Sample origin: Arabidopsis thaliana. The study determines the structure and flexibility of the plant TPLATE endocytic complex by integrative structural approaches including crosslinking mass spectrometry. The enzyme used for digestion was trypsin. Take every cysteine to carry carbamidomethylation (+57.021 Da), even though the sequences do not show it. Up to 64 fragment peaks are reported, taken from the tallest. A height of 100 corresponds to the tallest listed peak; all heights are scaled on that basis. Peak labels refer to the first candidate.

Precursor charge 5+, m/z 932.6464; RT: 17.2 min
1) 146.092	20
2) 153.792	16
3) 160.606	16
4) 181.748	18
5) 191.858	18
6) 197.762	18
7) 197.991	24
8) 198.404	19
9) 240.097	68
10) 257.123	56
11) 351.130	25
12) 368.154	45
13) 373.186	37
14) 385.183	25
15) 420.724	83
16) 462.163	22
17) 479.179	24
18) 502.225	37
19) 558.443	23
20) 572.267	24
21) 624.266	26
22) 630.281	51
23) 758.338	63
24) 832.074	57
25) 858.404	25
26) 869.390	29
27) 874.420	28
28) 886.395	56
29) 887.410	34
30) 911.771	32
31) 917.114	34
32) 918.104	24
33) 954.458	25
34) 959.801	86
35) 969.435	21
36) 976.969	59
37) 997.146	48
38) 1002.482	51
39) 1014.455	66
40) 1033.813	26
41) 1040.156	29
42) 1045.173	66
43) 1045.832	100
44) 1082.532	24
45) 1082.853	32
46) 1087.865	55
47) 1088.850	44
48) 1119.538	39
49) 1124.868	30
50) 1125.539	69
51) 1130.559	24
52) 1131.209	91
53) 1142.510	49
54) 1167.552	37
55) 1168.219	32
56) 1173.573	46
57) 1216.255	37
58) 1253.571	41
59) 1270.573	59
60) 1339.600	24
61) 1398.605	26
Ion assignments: y7^2+ = 420.72, y19^2+ = 976.97, y24^3+ = 874.42, y25^3+ = 917.11, y26^3+ = 959.80, y27^3+ = 1002.48, y28^3+ = 1045.17, y29^3+ = 1087.87, y30^3+ = 1130.56, b3 = 373.19, b4 = 502.23, b5 = 630.28, b6 = 758.34, b7 = 886.40, b8 = 1014.46, b9 = 1142.51, b10 = 1270.57, a7 = 858.40, QQ internal = 257.12, QQQ internal = 385.18
Possible identities:
1. RSEEQQQQQQQQQQQQQQQQRPPPSSTSSSVADNNRPPSR, 0.90
Mods: none; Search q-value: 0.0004; Measured neutral mass: 4658.196 Da; Order taken from the database: R1-E3, Q17-R21, P22-D33, N34-R40